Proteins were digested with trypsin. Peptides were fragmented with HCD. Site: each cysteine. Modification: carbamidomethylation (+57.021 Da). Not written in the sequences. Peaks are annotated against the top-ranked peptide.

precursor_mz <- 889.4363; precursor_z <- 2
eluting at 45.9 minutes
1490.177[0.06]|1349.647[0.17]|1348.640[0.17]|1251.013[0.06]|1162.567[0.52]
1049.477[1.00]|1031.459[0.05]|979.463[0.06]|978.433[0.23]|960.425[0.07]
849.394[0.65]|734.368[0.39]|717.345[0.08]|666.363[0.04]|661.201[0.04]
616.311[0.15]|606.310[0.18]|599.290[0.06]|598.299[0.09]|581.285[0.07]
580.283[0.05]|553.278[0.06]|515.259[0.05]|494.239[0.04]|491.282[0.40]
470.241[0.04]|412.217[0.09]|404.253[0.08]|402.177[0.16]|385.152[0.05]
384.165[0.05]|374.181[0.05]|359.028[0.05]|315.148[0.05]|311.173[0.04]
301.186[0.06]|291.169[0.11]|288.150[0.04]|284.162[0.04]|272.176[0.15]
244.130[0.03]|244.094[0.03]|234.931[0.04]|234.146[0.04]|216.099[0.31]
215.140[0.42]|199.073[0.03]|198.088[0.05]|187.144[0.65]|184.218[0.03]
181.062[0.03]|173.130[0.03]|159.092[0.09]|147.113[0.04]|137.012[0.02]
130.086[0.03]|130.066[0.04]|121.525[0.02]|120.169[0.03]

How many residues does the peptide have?
16 amino acid residues.

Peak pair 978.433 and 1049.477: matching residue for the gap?
Difference 71.044, in line with alanine (A) (residue mass 71.037).

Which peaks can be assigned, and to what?
y(1) 147.113
y(2) 234.146
y(3) 291.169
y(4) 404.253
y(5) 491.282
y(6) 606.310
y(7) 734.368
y(8) 849.394
y(9) 978.433
y(10) 1049.477
y(11) 1162.567
y(12) 1348.640
b(2) 215.140
b(5) 616.311
y(1)-NH3 130.086
y(7)-NH3 717.345
y(9)-H2O 960.425
y(10)-H2O 1031.459
b(3)-H2O 284.162
b(4)-H2O 412.217
b(5)-H2O 598.299
b(5)-NH3 599.290
a(2) 187.144
int. SQ-H2O 198.088
int. SQ 216.099
int. N(+0.98)Q 244.094
int. QW 315.148
int. SQW-H2O 384.165
int. SQW 402.177
int. LSQW 515.259
imm(W) 159.092
y(12) iso1 1349.647

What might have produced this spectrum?
#1 TLSQWIAEN(+0.98)QDSLGSK | 95%

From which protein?
Mannose-6-phosphate isomerase (MPI, P34949), residues 70 to 85.

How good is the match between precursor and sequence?
The deviation from the calculated m/z of 889.4338 is +2.8 ppm.

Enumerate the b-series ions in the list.
b2 and b5.